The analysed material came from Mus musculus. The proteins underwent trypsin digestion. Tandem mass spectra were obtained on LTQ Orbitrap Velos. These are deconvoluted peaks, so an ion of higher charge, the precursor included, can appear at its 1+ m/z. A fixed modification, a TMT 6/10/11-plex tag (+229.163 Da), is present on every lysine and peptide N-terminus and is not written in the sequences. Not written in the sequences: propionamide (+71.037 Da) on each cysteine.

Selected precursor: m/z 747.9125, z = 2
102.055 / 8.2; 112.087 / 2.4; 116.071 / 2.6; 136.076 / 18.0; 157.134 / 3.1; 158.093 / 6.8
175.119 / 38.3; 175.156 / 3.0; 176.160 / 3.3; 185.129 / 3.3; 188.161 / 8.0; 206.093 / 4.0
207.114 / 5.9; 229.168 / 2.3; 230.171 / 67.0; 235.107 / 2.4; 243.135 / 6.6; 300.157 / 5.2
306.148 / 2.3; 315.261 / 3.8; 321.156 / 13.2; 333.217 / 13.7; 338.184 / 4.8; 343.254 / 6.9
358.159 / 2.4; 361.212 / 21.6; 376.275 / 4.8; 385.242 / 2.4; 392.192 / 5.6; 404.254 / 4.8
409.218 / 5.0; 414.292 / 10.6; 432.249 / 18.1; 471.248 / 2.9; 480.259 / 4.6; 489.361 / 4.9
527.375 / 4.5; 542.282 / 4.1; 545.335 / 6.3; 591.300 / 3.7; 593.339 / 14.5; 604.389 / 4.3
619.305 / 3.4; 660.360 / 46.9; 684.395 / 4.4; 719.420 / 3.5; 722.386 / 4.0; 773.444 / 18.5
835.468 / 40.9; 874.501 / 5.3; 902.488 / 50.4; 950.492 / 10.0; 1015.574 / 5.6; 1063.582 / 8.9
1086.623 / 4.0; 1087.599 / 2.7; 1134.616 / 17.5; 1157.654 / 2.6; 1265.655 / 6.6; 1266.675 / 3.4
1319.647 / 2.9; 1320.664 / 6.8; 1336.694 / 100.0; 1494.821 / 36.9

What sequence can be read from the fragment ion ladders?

The 2+ precursor ion, m/z 747.9125, has neutral mass 1493.810 Da.

Reading the y ions from the C-terminus, with water plus a proton (19.018) as the start:
y1 175.119: +156.101 = R
y2 338.184: +163.065 = Y
y3 409.218: +71.034 = A
y4 480.259: +71.041 = A
y5 593.339: +113.080 = L/I
y6 722.386: +129.047 = E
y7 835.468: +113.082 = L/I
y8 950.492: +115.024 = D
y9 1063.582: +113.090 = L/I
y10 1134.616: +71.034 = A
The whole peptide (MH+) lies 360.20 above the last y ion, matching M with the terminal +229.16

The b series is read from the N-terminus and starts from a proton (1.007):
b1 361.212: +360.205 = M with the terminal +229.16
b2 432.249: +71.037 = A
b3 545.335: +113.086 = L/I
b4 660.360: +115.025 = D
b5 773.444: +113.084 = L/I
b6 902.488: +129.044 = E
b7 1015.574: +113.086 = L/I
b9 1157.654: +142.080 = possibly A + A
Taking water and the last b ion from MH+ leaves 319.15 = a gap consistent with R + Y

The peptide comes out as MALDIEIAAYR, calculated mass 1493.811 Da. The mass differences alone cannot distinguish L from I.

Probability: 99%
Fragment annotation: cleaved tag = 230.171, b6 = 902.488, b4 = 660.360, y7 = 835.468, y1 = 175.119, p = 1494.821, b1 = 361.212, b5 = 773.444, b2 = 432.249, immonium Y = 136.076, y10 = 1134.616, y5 = 593.339, a1 = 333.217, y2-NH3 = 321.156, y8 = 950.492, y9 = 1063.582, immonium E = 102.055, y1-NH3 = 158.093, int(IE) = 243.135, b3 = 545.335, int(AY-CO) = 207.114, y3-NH3 = 392.192, b7 = 1015.574, int(ALD) = 300.157, y3 = 409.218, a2 = 404.254, y2 = 338.184, y4 = 480.259, y6 = 722.386, int(AL) = 185.129, int(AL-CO) = 157.134, int(LDIE) = 471.248, b9 = 1157.654, immonium R-NH3 = 112.087, int(AY) = 235.107, int(DIE) = 358.159, int(AAY) = 306.148